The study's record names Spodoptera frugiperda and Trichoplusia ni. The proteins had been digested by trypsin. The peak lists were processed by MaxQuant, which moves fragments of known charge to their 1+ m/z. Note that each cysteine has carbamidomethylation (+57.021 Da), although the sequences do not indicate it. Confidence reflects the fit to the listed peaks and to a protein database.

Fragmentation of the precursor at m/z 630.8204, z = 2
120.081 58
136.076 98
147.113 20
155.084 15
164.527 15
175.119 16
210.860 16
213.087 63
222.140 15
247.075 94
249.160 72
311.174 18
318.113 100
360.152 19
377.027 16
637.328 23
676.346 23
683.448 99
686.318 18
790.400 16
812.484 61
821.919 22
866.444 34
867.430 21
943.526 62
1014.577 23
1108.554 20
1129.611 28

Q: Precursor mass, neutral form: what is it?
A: 1259.626 Da [(m/z − 1.00728) × 2].

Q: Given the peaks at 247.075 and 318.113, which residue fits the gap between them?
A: Spacing 71.038 -> alanine (A), residue mass 71.037.

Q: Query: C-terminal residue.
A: The residue is lysine (K).

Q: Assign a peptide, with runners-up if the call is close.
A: MDAMEGPLGVLK (0.99)

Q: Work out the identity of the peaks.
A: {"y1": 147.113, "y7": 683.448, "y8": 812.484, "y9": 943.526, "y10": 1014.577, "y11": 1129.611, "b2": 247.075, "b3": 318.113, "int(GP)": 155.084}

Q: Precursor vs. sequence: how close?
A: The error is +0.7 ppm, given a calculated m/z of 630.8200.

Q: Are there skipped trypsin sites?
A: The peptide contains none.

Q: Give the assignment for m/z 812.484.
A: That's y8 at m/z 812.484, in other words the last 8 residues (EGPLGVLK), charge 1+.